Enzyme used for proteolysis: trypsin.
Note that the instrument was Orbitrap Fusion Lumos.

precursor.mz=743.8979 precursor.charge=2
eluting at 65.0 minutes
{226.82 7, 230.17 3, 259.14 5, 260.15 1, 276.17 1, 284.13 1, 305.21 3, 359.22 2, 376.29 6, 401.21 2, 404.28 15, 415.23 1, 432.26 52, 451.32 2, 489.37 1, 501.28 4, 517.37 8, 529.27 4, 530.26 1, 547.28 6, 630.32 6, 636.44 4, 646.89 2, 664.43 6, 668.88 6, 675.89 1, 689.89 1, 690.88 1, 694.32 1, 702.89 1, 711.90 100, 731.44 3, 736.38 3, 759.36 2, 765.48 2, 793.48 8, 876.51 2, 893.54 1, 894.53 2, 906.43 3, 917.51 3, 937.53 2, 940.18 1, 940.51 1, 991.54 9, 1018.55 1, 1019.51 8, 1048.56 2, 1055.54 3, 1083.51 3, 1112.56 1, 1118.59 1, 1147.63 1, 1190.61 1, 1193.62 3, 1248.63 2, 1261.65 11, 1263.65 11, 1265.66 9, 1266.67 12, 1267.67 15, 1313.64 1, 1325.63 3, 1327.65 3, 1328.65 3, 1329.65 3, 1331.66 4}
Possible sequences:
- [TMTpro]-VLFEM[Oxidation]N[Deamidated]GVTR (confident, 99%)
Formula: C59[13C]7H108N14[15N]2O20S; Calculated monoisotopic mass: 1485.7822 Da; Intensity explained: 68%; Backbone bonds with an ion: 8 of 9; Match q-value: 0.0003; Protein match: Large ribosomal subunit protein uL16 (rplP, Q6MJ21); Location: 102-111; Protein's organism: Bdellovibrio bacteriovorus; Observed mass: 1485.781 Da; Residues the ladder does not order: T9-R10
Annotation:
mz,ion
259.14,y2-NH3
276.17,y2
305.21,intact tag
376.29,a1
404.28,b1
415.23,y4-NH3
432.26,y4
489.37,a2
517.37,b2
529.27,y5-H2O
530.26,y5-NH3
547.28,y5
630.32,y6-CH4SO
636.44,a3
664.43,b3
694.32,y6
711.90,precursor-CH4SO++
759.36,y7-CH4SO
765.48,a4
793.48,b4
876.51,b5-CH4SO
906.43,y8-CH4SO
940.51,b5
991.54,b6-CH4SO
1019.51,y9-CH4SO
1048.56,b7-CH4SO
1055.54,b6
1083.51,y9
1112.56,b7
1147.63,b8-CH4SO
1193.62,b8-H2O